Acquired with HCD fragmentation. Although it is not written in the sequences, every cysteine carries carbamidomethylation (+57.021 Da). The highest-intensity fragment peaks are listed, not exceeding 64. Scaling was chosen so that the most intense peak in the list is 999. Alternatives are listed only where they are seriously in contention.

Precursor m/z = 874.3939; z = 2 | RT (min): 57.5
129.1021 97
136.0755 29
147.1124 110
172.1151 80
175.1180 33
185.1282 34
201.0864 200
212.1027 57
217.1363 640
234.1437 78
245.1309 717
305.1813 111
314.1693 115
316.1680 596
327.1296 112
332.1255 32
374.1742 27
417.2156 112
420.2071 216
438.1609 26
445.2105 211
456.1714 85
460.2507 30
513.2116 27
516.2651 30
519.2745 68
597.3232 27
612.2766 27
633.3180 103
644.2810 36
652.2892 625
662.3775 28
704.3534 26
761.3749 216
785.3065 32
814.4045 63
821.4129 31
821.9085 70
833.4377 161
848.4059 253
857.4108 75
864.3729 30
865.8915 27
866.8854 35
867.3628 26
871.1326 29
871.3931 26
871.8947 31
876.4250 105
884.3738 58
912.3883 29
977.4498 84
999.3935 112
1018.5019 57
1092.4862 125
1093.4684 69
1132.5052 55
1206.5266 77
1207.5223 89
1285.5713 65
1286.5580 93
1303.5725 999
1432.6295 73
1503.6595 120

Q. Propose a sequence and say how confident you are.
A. MLAEPNDESGANVDASK
Certainty: firm

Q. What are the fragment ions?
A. 147.1124 y1+, 234.1437 y2+, 305.1813 y3+, 420.2071 y4+, 519.2745 y5+, 633.3180 y6+, 704.3534 y7+, 761.3749 y8+, 848.4059 y9+, 977.4498 y10+, 1092.4862 y11+, 1206.5266 y12+, 1303.5725 y13+, 652.2892 y13++, 1503.6595 y15+, 245.1309 b2+, 316.1680 b3+, 445.2105 b4+, 129.1021 y1-H2O+, 1285.5713 y13-H2O+, 217.1363 a2+, 417.2156 a4+, 185.1282 int LA, 201.0864 int AE, 212.1027 int PN, 314.1693 int LAE, 327.1296 int PND, 456.1714 int EPND, 1207.5223 y12+ iso1

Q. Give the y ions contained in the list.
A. y1, y2, y3, y4, y5, y6, y7, y8, y9, y10, y11, y12, y13 and y15.

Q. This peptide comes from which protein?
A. Ubiquitin-conjugating enzyme E2 G2 (UBE2G2, P60604), residues 126 to 142.